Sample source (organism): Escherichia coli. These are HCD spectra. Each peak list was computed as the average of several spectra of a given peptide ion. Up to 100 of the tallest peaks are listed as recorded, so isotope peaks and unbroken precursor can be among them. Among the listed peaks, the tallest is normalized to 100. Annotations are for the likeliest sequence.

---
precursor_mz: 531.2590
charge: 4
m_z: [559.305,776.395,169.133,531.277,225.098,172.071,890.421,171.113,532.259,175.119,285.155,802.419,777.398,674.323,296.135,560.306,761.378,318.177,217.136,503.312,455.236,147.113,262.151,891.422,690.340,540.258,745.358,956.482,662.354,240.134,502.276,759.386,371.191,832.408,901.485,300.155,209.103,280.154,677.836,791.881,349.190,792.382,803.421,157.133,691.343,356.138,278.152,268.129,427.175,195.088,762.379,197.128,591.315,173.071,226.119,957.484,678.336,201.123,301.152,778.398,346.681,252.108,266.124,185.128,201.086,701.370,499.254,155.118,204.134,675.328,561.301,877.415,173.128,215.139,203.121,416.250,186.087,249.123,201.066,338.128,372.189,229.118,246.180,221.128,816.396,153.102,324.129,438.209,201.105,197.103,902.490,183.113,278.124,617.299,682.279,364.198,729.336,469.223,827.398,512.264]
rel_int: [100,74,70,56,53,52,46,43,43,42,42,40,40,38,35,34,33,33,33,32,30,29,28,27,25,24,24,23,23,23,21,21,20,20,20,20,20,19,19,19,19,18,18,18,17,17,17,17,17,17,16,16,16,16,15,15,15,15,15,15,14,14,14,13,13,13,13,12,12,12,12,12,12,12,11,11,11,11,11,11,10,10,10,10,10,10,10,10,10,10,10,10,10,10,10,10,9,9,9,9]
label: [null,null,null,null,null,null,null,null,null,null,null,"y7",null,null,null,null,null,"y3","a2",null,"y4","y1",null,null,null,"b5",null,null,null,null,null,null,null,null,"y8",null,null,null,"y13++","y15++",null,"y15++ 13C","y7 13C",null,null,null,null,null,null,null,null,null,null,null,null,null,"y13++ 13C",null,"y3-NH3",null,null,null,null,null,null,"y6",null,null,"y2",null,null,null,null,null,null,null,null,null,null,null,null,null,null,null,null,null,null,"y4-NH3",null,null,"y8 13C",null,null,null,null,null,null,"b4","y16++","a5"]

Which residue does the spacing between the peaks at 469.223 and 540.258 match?
The difference is 71.035, which corresponds to alanine (A), residue mass 71.037.

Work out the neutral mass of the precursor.
The neutral mass is 2121.007 Da, from (m/z − 1.00728) × 4.

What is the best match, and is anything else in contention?
LMSHAPMGMAGHVTFVHNGK - almost certain, 99%

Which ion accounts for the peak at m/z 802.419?
The signal at m/z 802.419 corresponds to y7, namely the last 7 residues (TFVHNGK), charge 1+.